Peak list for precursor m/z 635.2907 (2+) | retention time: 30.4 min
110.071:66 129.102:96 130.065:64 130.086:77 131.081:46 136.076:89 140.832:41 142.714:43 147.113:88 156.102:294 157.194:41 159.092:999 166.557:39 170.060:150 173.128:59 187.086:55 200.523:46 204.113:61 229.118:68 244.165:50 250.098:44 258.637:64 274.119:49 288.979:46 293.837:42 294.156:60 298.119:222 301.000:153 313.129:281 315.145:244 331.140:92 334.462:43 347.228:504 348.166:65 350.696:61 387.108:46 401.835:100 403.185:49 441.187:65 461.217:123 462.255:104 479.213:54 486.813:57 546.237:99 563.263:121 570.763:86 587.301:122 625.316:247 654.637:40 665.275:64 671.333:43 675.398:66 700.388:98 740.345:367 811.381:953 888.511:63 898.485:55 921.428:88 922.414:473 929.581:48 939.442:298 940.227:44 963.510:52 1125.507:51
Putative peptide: GSWQADYDK[Lactyl]K
Est. probability: 0.90
Modified residues: lactylation on K9
Molecular formula: C56H80N14O20
Theoretical neutral mass: 1268.5673 Da
Explained intensity: 64%
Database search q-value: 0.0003
From protein: Uncharacterized protein LOC127750029 (LOC127750029, A0A9C6X0R7)
Position in protein: 39-48
Fragment matches: 129.10 y1-H2O | 130.09 y1-NH3 | 136.08 Y immonium | 147.11 y1 | 159.09 W immonium | 274.12 int(SW) | 313.13 b3-H2O | 315.15 int(WQ) | 331.14 b3 | 347.23 y2 | 441.19 b4-H2O | 461.22 y7-H2O^2+ | 462.26 y3 | 479.21 int(YDK[Lactyl]) | 563.26 y8^2+ | 625.32 y4 | 740.35 y5 | 811.38 y6 | 921.43 y7-H2O | 922.41 y7-NH3 | 939.44 y7

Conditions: The sample is from Frankliniella sp. BIOUG14947-G11. Conditions of this sample: material: whole insect; extract: anti-lactyllysine immunoaffinity enrichment. Digestion enzyme: trypsin. Peptides were fragmented with HCD and the spectra were recorded on Q Exactive HF.